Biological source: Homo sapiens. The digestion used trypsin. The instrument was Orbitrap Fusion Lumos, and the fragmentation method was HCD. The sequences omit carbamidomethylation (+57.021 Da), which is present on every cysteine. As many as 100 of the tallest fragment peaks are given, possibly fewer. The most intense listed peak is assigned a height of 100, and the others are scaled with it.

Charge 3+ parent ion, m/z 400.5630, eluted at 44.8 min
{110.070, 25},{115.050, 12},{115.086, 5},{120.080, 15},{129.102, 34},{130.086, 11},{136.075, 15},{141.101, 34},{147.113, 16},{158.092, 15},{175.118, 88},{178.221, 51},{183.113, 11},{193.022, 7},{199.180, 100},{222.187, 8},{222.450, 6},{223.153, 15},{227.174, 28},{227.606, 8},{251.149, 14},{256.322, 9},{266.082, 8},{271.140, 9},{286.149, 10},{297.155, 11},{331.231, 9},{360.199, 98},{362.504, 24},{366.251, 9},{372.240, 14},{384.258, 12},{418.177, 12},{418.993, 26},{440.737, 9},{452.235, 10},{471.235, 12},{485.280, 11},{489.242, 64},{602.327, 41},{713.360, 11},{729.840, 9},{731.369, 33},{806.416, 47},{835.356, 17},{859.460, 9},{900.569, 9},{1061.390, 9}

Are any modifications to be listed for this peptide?
Yes, record a diglycine remnant of ubiquitin on K3.

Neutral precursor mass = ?
Using (m/z − 1.00728) × 3, the mass is 1198.667 Da.

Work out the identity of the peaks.
175.118  y1 +R
360.199  y3 +GQ
489.242  y4 +E
602.327  y5 +L
731.369  y6 +E
227.174  b2 +LI
158.092  y1-NH3
286.149  y2-NH3
471.235  y4-H2O
713.360  y6-H2O
440.737  b7-NH3²⁺
199.180  a2

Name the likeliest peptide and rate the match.
1. LIK(gg)ELEGQR [99%]